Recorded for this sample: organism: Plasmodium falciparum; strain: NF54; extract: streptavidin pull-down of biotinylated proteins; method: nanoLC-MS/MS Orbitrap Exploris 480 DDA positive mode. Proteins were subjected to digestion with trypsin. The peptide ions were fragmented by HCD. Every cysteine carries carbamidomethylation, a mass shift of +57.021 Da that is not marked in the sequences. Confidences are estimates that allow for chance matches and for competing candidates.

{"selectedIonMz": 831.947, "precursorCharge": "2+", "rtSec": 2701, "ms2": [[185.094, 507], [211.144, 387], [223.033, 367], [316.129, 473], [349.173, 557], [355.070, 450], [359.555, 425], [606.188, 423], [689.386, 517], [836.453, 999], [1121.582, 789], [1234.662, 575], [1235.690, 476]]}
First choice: IPSMLDGIFAGVISDK
Confidence: good, 90%
Monoisotopic mass: 1661.8698 Da
Explained intensity: 62%
Backbone bonds with an ion: 6 of 15
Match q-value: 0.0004
Neutral mass: 1661.879 Da
Order not fixed by the main ion series: I1-P2, S3-M4, D6-I8, A10-I13, S14-K16
Assigned peaks: 836.453: y8+; 1121.582: y11+; 1234.662: y12+; 349.173: y3+; 689.386: y7+; 185.094: internal PS; 211.144: b2+